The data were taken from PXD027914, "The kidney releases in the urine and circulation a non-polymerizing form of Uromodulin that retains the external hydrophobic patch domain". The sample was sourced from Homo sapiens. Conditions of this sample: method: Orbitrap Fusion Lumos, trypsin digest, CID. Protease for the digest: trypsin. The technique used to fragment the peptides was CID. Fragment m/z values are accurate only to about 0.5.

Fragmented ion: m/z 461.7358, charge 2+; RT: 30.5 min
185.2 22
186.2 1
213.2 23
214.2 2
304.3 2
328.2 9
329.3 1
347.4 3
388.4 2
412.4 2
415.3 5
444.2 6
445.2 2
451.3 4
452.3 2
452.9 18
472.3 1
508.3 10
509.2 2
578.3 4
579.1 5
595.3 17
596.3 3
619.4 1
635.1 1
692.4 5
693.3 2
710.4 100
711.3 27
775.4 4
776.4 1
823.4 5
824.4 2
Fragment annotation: 304.3 y2+; 451.3 y3+; 508.3 y4+; 595.3 y5+; 710.4 y6+; 823.4 y7+; 213.2 b2+; 328.2 b3+; 415.3 b4+; 472.3 b5+; 619.4 b6+; 775.4 b7+; 388.4 b7++; 578.3 y5-NH3+; 692.4 y6-H2O+; 185.2 a2+; 444.2 a5+; 452.9 parent-H2O++; 452.3 y3+ isotope; 509.2 y4+ isotope; 596.3 y5+ isotope; 711.3 y6+ isotope; 776.4 b7+ isotope; 824.4 y7+ isotope
Sequence: VLDSGFRE
How sure: secure
Close rivals: none
PTMs: none
Bonds covered: 7 of 7
From protein: Polymeric immunoglobulin receptor (PIGR, P01833)
Species: Homo sapiens
Neutral mass: 921.457 Da